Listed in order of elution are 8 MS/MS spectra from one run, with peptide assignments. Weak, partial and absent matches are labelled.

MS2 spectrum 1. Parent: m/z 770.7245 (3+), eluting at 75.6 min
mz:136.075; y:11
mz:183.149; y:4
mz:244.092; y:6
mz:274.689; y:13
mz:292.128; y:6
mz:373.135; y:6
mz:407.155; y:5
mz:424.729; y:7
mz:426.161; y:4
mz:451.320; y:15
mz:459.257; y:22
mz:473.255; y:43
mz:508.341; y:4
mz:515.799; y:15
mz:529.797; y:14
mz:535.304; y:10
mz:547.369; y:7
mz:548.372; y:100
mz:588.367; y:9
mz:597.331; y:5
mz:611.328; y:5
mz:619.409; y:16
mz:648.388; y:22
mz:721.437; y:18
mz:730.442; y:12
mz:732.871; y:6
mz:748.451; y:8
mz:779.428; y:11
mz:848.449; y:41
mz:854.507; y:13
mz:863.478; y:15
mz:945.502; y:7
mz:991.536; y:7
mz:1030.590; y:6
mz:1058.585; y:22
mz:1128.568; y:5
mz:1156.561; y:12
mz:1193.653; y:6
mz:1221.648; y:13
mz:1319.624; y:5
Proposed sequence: (tmtpro)-TEIMS(ph)PLYQDEAPK(tmtpro), probability 0.99
Fragment annotation:
mz:136.075; y:11; annotation:immonium Y
mz:183.149; y:4; annotation:none
mz:244.092; y:6; annotation:int(QD)
mz:274.689; y:13; annotation:y2^2
mz:292.128; y:6; annotation:int(YQ)
mz:373.135; y:6; annotation:int(QDE)
mz:407.155; y:5; annotation:int(YQD)
mz:424.729; y:7; annotation:none
mz:426.161; y:4; annotation:none
mz:451.320; y:15; annotation:y1
mz:459.257; y:22; annotation:none
mz:473.255; y:43; annotation:none
mz:508.341; y:4; annotation:none
mz:515.799; y:15; annotation:none
mz:529.797; y:14; annotation:none
mz:535.304; y:10; annotation:b2
mz:547.369; y:7; annotation:none
mz:548.372; y:100; annotation:y2
mz:588.367; y:9; annotation:none
mz:597.331; y:5; annotation:none
mz:611.328; y:5; annotation:none
mz:619.409; y:16; annotation:y3
mz:648.388; y:22; annotation:b3
mz:721.437; y:18; annotation:none
mz:730.442; y:12; annotation:y4-H2O
mz:732.871; y:6; annotation:none
mz:748.451; y:8; annotation:y4
mz:779.428; y:11; annotation:b4
mz:848.449; y:41; annotation:b5-H3PO4
mz:854.507; y:13; annotation:none
mz:863.478; y:15; annotation:y5
mz:945.502; y:7; annotation:b6-H3PO4
mz:991.536; y:7; annotation:y6
mz:1030.590; y:6; annotation:none
mz:1058.585; y:22; annotation:b7-H3PO4
mz:1128.568; y:5; annotation:a7
mz:1156.561; y:12; annotation:b7
mz:1193.653; y:6; annotation:none
mz:1221.648; y:13; annotation:b8-H3PO4
mz:1319.624; y:5; annotation:b8

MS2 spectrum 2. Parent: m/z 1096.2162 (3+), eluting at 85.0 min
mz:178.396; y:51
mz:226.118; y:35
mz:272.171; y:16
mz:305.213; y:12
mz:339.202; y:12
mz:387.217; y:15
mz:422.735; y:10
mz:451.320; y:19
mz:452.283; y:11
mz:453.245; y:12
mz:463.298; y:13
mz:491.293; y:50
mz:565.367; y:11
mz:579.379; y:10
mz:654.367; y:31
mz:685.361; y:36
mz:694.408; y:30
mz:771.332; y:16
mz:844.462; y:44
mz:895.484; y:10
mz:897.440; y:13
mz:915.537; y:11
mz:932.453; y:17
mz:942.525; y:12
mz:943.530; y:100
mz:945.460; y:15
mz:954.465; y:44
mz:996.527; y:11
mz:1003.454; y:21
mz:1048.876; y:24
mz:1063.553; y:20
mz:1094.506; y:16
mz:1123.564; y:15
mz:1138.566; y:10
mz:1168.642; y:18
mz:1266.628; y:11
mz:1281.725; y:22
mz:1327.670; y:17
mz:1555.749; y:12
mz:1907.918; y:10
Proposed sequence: (tmtpro)-WPQGAVPQLPPSAPATSEMTTT(ph)PERPR, probability 0.35; (tmtpro)-WPQGAVPQLPPSAPATS(ph)EMTTTPERPR, probability 0.20; (tmtpro)-WPQGAVPQLPPSAPATSEMTT(ph)TPERPR, probability 0.10; (tmtpro)-WPQGAVPQLPPSAPATSEMT(ph)TTPERPR, probability 0.10
Fragment annotation for the first candidate:
mz:178.396; y:51; annotation:none
mz:226.118; y:35; annotation:int(PQ)
mz:272.171; y:16; annotation:y2
mz:305.213; y:12; annotation:intact tag
mz:339.202; y:12; annotation:int(PQL)
mz:387.217; y:15; annotation:none
mz:422.735; y:10; annotation:none
mz:451.320; y:19; annotation:none
mz:452.283; y:11; annotation:none
mz:453.245; y:12; annotation:int(PQGAV)
mz:463.298; y:13; annotation:a1
mz:491.293; y:50; annotation:b1
mz:565.367; y:11; annotation:none
mz:579.379; y:10; annotation:none
mz:654.367; y:31; annotation:y5
mz:685.361; y:36; annotation:none
mz:694.408; y:30; annotation:none
mz:771.332; y:16; annotation:none
mz:844.462; y:44; annotation:b5
mz:895.484; y:10; annotation:none
mz:897.440; y:13; annotation:none
mz:915.537; y:11; annotation:a6
mz:932.453; y:17; annotation:none
mz:942.525; y:12; annotation:none
mz:943.530; y:100; annotation:b6
mz:945.460; y:15; annotation:none
mz:954.465; y:44; annotation:y18-H3PO4^2
mz:996.527; y:11; annotation:none
mz:1003.454; y:21; annotation:y18^2
mz:1048.876; y:24; annotation:none
mz:1063.553; y:20; annotation:precursor-H3PO4^3
mz:1094.506; y:16; annotation:none
mz:1123.564; y:15; annotation:y21-H3PO4^2
mz:1138.566; y:10; annotation:none
mz:1168.642; y:18; annotation:b8
mz:1266.628; y:11; annotation:none
mz:1281.725; y:22; annotation:b9
mz:1327.670; y:17; annotation:none
mz:1555.749; y:12; annotation:y14-H3PO4
mz:1907.918; y:10; annotation:y18-H3PO4

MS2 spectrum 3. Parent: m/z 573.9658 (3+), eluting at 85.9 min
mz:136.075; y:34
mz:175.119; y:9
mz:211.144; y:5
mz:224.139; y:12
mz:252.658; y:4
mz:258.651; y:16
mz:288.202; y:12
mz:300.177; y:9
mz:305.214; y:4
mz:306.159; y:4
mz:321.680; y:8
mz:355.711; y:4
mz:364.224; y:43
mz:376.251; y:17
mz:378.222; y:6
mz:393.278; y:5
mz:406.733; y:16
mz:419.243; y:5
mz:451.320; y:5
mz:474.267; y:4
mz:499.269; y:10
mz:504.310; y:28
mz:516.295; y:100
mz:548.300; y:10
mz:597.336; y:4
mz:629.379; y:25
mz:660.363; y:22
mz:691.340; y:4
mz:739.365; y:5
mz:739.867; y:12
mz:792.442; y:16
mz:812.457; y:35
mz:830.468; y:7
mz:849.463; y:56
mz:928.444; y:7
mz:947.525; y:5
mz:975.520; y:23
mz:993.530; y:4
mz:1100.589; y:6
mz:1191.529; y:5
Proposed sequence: (tmtpro)-AQS(ph)SLGYIPLMR, probability 0.60; (tmtpro)-AQSS(ph)LGYIPLMR, probability 0.40
Fragment annotation for the first candidate:
mz:136.075; y:34; annotation:immonium Y
mz:175.119; y:9; annotation:y1
mz:211.144; y:5; annotation:int(IP)
mz:224.139; y:12; annotation:none
mz:252.658; y:4; annotation:none
mz:258.651; y:16; annotation:y4^2
mz:288.202; y:12; annotation:none
mz:300.177; y:9; annotation:none
mz:305.214; y:4; annotation:intact tag
mz:306.159; y:4; annotation:y2
mz:321.680; y:8; annotation:none
mz:355.711; y:4; annotation:none
mz:364.224; y:43; annotation:none
mz:376.251; y:17; annotation:b1
mz:378.222; y:6; annotation:none
mz:393.278; y:5; annotation:none
mz:406.733; y:16; annotation:none
mz:419.243; y:5; annotation:y3
mz:451.320; y:5; annotation:none
mz:474.267; y:4; annotation:none
mz:499.269; y:10; annotation:y4-NH3
mz:504.310; y:28; annotation:b2
mz:516.295; y:100; annotation:y4
mz:548.300; y:10; annotation:none
mz:597.336; y:4; annotation:none
mz:629.379; y:25; annotation:y5
mz:660.363; y:22; annotation:b4-H3PO4
mz:691.340; y:4; annotation:none
mz:739.365; y:5; annotation:none
mz:739.867; y:12; annotation:none
mz:792.442; y:16; annotation:y6
mz:812.457; y:35; annotation:none
mz:830.468; y:7; annotation:b6-H3PO4
mz:849.463; y:56; annotation:y7
mz:928.444; y:7; annotation:b6
mz:947.525; y:5; annotation:none
mz:975.520; y:23; annotation:none
mz:993.530; y:4; annotation:b7-H3PO4
mz:1100.589; y:6; annotation:none
mz:1191.529; y:5; annotation:none

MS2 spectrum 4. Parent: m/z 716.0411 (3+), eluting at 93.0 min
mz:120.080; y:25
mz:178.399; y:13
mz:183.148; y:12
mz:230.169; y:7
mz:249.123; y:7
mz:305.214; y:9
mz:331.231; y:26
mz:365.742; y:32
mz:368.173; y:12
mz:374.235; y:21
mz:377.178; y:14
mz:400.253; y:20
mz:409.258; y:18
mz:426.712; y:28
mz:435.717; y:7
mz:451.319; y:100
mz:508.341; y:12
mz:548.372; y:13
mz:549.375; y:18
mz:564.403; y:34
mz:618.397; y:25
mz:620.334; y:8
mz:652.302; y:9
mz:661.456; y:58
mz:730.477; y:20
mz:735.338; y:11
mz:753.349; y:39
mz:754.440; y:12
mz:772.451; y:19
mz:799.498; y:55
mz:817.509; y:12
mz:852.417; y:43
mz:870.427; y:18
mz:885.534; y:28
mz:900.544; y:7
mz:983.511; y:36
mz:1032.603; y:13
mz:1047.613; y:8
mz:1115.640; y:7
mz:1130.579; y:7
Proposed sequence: (tmtpro)-S(ph)PTTVLFTSS(ph)PIK(tmtpro), probability 0.98
Fragment annotation:
mz:120.080; y:25; annotation:immonium F
mz:178.399; y:13; annotation:none
mz:183.148; y:12; annotation:none
mz:230.169; y:7; annotation:none
mz:249.123; y:7; annotation:int(FT)
mz:305.214; y:9; annotation:intact tag
mz:331.231; y:26; annotation:y3^2
mz:365.742; y:32; annotation:y4-H3PO4^2
mz:368.173; y:12; annotation:none
mz:374.235; y:21; annotation:none
mz:377.178; y:14; annotation:none
mz:400.253; y:20; annotation:none
mz:409.258; y:18; annotation:y5-H3PO4^2
mz:426.712; y:28; annotation:none
mz:435.717; y:7; annotation:none
mz:451.319; y:100; annotation:y1
mz:508.341; y:12; annotation:none
mz:548.372; y:13; annotation:none
mz:549.375; y:18; annotation:none
mz:564.403; y:34; annotation:y2
mz:618.397; y:25; annotation:none
mz:620.334; y:8; annotation:none
mz:652.302; y:9; annotation:b3-H2O
mz:661.456; y:58; annotation:y3
mz:730.477; y:20; annotation:y4-H3PO4
mz:735.338; y:11; annotation:none
mz:753.349; y:39; annotation:b4-H2O
mz:754.440; y:12; annotation:none
mz:772.451; y:19; annotation:b5-H3PO4
mz:799.498; y:55; annotation:none
mz:817.509; y:12; annotation:y5-H3PO4
mz:852.417; y:43; annotation:b5-H2O
mz:870.427; y:18; annotation:b5
mz:885.534; y:28; annotation:b6-H3PO4
mz:900.544; y:7; annotation:none
mz:983.511; y:36; annotation:b6
mz:1032.603; y:13; annotation:b7-H3PO4
mz:1047.613; y:8; annotation:none
mz:1115.640; y:7; annotation:none
mz:1130.579; y:7; annotation:b7

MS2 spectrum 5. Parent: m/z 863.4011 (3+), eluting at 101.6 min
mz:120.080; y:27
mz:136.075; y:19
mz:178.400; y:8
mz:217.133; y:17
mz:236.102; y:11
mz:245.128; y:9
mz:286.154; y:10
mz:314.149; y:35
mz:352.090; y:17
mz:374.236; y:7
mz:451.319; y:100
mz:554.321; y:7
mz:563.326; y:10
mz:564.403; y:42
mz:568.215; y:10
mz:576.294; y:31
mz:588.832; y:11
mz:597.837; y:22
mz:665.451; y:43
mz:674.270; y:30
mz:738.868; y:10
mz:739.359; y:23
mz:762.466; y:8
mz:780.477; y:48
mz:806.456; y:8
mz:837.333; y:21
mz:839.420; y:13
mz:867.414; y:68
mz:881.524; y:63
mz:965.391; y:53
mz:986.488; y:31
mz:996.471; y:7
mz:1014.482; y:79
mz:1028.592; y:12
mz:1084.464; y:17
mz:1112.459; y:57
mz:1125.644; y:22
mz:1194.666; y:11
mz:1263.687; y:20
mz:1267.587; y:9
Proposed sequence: (tmtpro)-S(ph)SDYQFPSS(ph)PFTDTLK(tmtpro), probability 0.60; (tmtpro)-SS(ph)DYQFPSS(ph)PFTDTLK(tmtpro), probability 0.35
Fragment annotation for the first candidate:
mz:120.080; y:27; annotation:immonium F
mz:136.075; y:19; annotation:immonium Y
mz:178.400; y:8; annotation:none
mz:217.133; y:17; annotation:int(FP-CO)
mz:236.102; y:11; annotation:none
mz:245.128; y:9; annotation:int(FP)
mz:286.154; y:10; annotation:none
mz:314.149; y:35; annotation:none
mz:352.090; y:17; annotation:int(PSS(ph))
mz:374.236; y:7; annotation:none
mz:451.319; y:100; annotation:y1
mz:554.321; y:7; annotation:y7-H2O^2
mz:563.326; y:10; annotation:y7^2
mz:564.403; y:42; annotation:y2
mz:568.215; y:10; annotation:none
mz:576.294; y:31; annotation:b3-H3PO4
mz:588.832; y:11; annotation:none
mz:597.837; y:22; annotation:y8-H3PO4^2
mz:665.451; y:43; annotation:y3
mz:674.270; y:30; annotation:b3
mz:738.868; y:10; annotation:y10^2
mz:739.359; y:23; annotation:b4-H3PO4
mz:762.466; y:8; annotation:y4-H2O
mz:780.477; y:48; annotation:y4
mz:806.456; y:8; annotation:none
mz:837.333; y:21; annotation:b4
mz:839.420; y:13; annotation:none
mz:867.414; y:68; annotation:b5-H3PO4
mz:881.524; y:63; annotation:y5
mz:965.391; y:53; annotation:b5
mz:986.488; y:31; annotation:none
mz:996.471; y:7; annotation:none
mz:1014.482; y:79; annotation:b6-H3PO4
mz:1028.592; y:12; annotation:y6
mz:1084.464; y:17; annotation:a6
mz:1112.459; y:57; annotation:b6
mz:1125.644; y:22; annotation:y7
mz:1194.666; y:11; annotation:y8-H3PO4
mz:1263.687; y:20; annotation:none
mz:1267.587; y:9; annotation:none

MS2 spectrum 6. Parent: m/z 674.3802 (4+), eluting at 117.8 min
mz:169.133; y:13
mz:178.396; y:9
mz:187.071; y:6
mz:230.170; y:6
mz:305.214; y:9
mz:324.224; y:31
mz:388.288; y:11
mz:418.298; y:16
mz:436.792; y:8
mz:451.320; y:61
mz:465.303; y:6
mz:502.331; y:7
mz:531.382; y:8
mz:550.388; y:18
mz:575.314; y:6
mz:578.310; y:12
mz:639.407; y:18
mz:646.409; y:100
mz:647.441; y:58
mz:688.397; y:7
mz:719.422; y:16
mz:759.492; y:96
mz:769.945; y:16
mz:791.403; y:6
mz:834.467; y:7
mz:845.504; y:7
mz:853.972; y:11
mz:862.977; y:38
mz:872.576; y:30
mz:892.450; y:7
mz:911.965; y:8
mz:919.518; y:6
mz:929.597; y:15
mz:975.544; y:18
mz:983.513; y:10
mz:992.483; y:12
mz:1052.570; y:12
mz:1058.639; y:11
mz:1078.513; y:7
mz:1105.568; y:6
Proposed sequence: (tmtpro)-ILDILGETC(cam)K(tmtpro)S(ph)EPVK(tmtpro), probability 0.99
Fragment annotation:
mz:169.133; y:13; annotation:none
mz:178.396; y:9; annotation:none
mz:187.071; y:6; annotation:int(GE)
mz:230.170; y:6; annotation:none
mz:305.214; y:9; annotation:intact tag
mz:324.224; y:31; annotation:y3^2
mz:388.288; y:11; annotation:none
mz:418.298; y:16; annotation:b1
mz:436.792; y:8; annotation:none
mz:451.320; y:61; annotation:y1
mz:465.303; y:6; annotation:none
mz:502.331; y:7; annotation:none
mz:531.382; y:8; annotation:b2
mz:550.388; y:18; annotation:y2
mz:575.314; y:6; annotation:none
mz:578.310; y:12; annotation:none
mz:639.407; y:18; annotation:y6-H3PO4^2
mz:646.409; y:100; annotation:b3
mz:647.441; y:58; annotation:y3
mz:688.397; y:7; annotation:y6^2
mz:719.422; y:16; annotation:y7-H3PO4^2
mz:759.492; y:96; annotation:b4
mz:769.945; y:16; annotation:y8-H3PO4^2
mz:791.403; y:6; annotation:none
mz:834.467; y:7; annotation:y9-H3PO4^2
mz:845.504; y:7; annotation:y5-H3PO4
mz:853.972; y:11; annotation:none
mz:862.977; y:38; annotation:y10-H3PO4^2
mz:872.576; y:30; annotation:b5
mz:892.450; y:7; annotation:none
mz:911.965; y:8; annotation:y10^2
mz:919.518; y:6; annotation:y11-H3PO4^2
mz:929.597; y:15; annotation:b6
mz:975.544; y:18; annotation:b12-H3PO4^2
mz:983.513; y:10; annotation:none
mz:992.483; y:12; annotation:none
mz:1052.570; y:12; annotation:none
mz:1058.639; y:11; annotation:b7
mz:1078.513; y:7; annotation:none
mz:1105.568; y:6; annotation:none

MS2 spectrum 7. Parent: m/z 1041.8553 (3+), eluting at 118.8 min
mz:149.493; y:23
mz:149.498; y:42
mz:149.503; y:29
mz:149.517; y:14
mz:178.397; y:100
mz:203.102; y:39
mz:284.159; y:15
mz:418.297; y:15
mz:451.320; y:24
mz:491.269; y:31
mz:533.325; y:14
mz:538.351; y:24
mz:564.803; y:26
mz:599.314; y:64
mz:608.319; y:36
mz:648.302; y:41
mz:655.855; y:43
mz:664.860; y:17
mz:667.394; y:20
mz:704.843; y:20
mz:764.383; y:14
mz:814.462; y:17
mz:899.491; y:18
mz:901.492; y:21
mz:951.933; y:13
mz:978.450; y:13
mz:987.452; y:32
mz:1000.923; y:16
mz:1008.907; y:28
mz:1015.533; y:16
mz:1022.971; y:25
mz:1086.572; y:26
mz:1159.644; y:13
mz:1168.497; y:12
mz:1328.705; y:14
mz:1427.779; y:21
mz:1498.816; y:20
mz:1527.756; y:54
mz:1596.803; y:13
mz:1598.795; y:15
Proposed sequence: (tmtpro)-LDLS(ph)HEFSLVAPNTEANSFESK(tmtpro), probability 0.99
Fragment annotation:
mz:149.493; y:23; annotation:none
mz:149.498; y:42; annotation:none
mz:149.503; y:29; annotation:none
mz:149.517; y:14; annotation:none
mz:178.397; y:100; annotation:none
mz:203.102; y:39; annotation:none
mz:284.159; y:15; annotation:none
mz:418.297; y:15; annotation:b1
mz:451.320; y:24; annotation:y1
mz:491.269; y:31; annotation:b6-H3PO4^2
mz:533.325; y:14; annotation:b2
mz:538.351; y:24; annotation:y2
mz:564.803; y:26; annotation:b7-H3PO4^2
mz:599.314; y:64; annotation:none
mz:608.319; y:36; annotation:none
mz:648.302; y:41; annotation:b8-H2O^2
mz:655.855; y:43; annotation:none
mz:664.860; y:17; annotation:b9-H3PO4^2
mz:667.394; y:20; annotation:y3
mz:704.843; y:20; annotation:b9-H2O^2
mz:764.383; y:14; annotation:y11^2
mz:814.462; y:17; annotation:y4
mz:899.491; y:18; annotation:none
mz:901.492; y:21; annotation:y5
mz:951.933; y:13; annotation:none
mz:978.450; y:13; annotation:none
mz:987.452; y:32; annotation:none
mz:1000.923; y:16; annotation:none
mz:1008.907; y:28; annotation:none
mz:1015.533; y:16; annotation:y6
mz:1022.971; y:25; annotation:none
mz:1086.572; y:26; annotation:y7
mz:1159.644; y:13; annotation:none
mz:1168.497; y:12; annotation:none
mz:1328.705; y:14; annotation:b9-H3PO4
mz:1427.779; y:21; annotation:b10-H3PO4
mz:1498.816; y:20; annotation:b11-H3PO4
mz:1527.756; y:54; annotation:y11
mz:1596.803; y:13; annotation:b11
mz:1598.795; y:15; annotation:y12

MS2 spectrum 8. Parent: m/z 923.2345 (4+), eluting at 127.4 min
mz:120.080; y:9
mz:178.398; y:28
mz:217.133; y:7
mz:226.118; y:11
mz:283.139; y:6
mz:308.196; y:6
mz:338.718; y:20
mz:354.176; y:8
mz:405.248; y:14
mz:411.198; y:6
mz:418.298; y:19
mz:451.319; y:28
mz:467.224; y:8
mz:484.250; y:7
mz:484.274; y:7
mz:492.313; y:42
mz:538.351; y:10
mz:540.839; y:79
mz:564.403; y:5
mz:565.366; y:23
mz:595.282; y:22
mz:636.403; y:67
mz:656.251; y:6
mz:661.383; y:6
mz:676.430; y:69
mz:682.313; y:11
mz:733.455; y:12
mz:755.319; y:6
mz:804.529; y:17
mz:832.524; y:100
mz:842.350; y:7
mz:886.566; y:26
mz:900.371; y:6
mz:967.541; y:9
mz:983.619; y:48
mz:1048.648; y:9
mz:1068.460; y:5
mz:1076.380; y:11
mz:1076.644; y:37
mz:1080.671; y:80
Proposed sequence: (tmtpro)-LFAPVPFPSGSTEDVS(ph)PSGPQQPPPLPQK(tmtpro), probability 0.50; (tmtpro)-LFAPVPFPSGS(ph)TEDVSPSGPQQPPPLPQK(tmtpro), probability 0.15; (tmtpro)-LFAPVPFPS(ph)GSTEDVSPSGPQQPPPLPQK(tmtpro), probability 0.10; (tmtpro)-LFAPVPFPSGSTEDVSPS(ph)GPQQPPPLPQK(tmtpro), probability 0.10
Fragment annotation for the first candidate:
mz:120.080; y:9; annotation:immonium F
mz:178.398; y:28; annotation:none
mz:217.133; y:7; annotation:none
mz:226.118; y:11; annotation:int(PQ)
mz:283.139; y:6; annotation:int(GPQ)
mz:308.196; y:6; annotation:int(PPL)
mz:338.718; y:20; annotation:y3^2
mz:354.176; y:8; annotation:int(PQQ)
mz:405.248; y:14; annotation:int(PPPL)
mz:411.198; y:6; annotation:int(GPQQ)
mz:418.298; y:19; annotation:b1
mz:451.319; y:28; annotation:y1
mz:467.224; y:8; annotation:int(PSGPQ)
mz:484.250; y:7; annotation:none
mz:484.274; y:7; annotation:none
mz:492.313; y:42; annotation:y6^2
mz:538.351; y:10; annotation:none
mz:540.839; y:79; annotation:y7^2
mz:564.403; y:5; annotation:none
mz:565.366; y:23; annotation:b2
mz:595.282; y:22; annotation:int(PSGPQQ)
mz:636.403; y:67; annotation:b3
mz:656.251; y:6; annotation:none
mz:661.383; y:6; annotation:none
mz:676.430; y:69; annotation:y3
mz:682.313; y:11; annotation:none
mz:733.455; y:12; annotation:b4
mz:755.319; y:6; annotation:none
mz:804.529; y:17; annotation:a5
mz:832.524; y:100; annotation:b5
mz:842.350; y:7; annotation:none
mz:886.566; y:26; annotation:y5
mz:900.371; y:6; annotation:none
mz:967.541; y:9; annotation:none
mz:983.619; y:48; annotation:y6
mz:1048.648; y:9; annotation:a7
mz:1068.460; y:5; annotation:none
mz:1076.380; y:11; annotation:none
mz:1076.644; y:37; annotation:b7
mz:1080.671; y:80; annotation:y7

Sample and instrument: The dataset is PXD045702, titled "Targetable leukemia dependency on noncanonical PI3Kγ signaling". Source organism: Homo sapiens. Urea lysis, reduction/alkylation, LysC/trypsin digestion, TMTpro-18plex labelling, Fe-NTA phosphopeptide enrichment (mini-phos), StageTip desalting; nanoLC on Accucore C18 column, Orbitrap Fusion Lumos with FAIMSpro, high-resolution MS2. Conditions of this sample: extract: phosphopeptide enrichment (Fe-NTA). Proteolysis was carried out with trypsin. The mass spectrometer used was Orbitrap Fusion Lumos, with HCD as the fragmentation method.